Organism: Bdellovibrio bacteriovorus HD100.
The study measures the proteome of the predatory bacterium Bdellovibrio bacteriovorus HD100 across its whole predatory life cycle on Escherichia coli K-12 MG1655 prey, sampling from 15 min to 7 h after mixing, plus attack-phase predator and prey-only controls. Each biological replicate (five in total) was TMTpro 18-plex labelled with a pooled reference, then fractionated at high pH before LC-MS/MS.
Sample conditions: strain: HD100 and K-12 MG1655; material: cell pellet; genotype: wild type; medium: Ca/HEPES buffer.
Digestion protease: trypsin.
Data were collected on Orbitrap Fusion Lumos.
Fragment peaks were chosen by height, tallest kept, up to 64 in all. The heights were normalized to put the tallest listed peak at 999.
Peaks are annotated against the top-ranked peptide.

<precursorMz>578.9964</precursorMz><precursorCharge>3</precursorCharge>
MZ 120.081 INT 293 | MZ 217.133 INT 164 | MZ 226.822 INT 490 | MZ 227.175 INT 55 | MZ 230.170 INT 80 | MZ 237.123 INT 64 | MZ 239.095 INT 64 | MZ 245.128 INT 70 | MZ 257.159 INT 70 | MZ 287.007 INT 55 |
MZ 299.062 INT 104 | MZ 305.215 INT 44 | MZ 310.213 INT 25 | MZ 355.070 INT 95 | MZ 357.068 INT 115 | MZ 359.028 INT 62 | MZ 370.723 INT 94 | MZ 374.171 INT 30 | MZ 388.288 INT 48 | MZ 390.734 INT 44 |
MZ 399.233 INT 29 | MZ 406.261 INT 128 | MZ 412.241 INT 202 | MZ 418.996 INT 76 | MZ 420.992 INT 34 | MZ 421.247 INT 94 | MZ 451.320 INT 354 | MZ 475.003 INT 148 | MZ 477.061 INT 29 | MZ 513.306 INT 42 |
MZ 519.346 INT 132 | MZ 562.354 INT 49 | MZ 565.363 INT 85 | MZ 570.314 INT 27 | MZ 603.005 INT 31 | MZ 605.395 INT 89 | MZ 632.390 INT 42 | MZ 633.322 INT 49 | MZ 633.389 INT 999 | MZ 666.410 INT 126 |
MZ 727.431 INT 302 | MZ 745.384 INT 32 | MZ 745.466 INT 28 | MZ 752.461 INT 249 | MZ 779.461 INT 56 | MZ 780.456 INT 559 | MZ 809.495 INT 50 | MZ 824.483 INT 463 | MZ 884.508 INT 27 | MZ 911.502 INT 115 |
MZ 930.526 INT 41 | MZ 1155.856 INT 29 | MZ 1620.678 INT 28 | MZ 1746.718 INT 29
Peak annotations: 451.320 (y1), 727.431 (y3), 824.483 (y4), 406.261 (b1), 519.346 (b2), 633.389 (b3), 780.456 (b4), 911.502 (b5), 562.354 (y2-18), 605.395 (a3), 752.461 (a4), 217.133 (internal PF-28), 245.128 (internal PF), 374.171 (internal PFE), 120.081 (immonium F), 305.215 (whole tag)
Candidate sequences:
1) [+304.2071]-TLNFMPFEK[+304.2071] (almost certain)
Modifications: a TMTpro tag on the N-terminus and a TMTpro tag on K9
Formula: C69[13C]14H129N13[15N]4O20S
Monoisotopic mass: 1733.9672 Da
Share of listed intensity explained: 59%
Bonds covered: 7 of 8
Taxon: Bdellovibrio bacteriovorus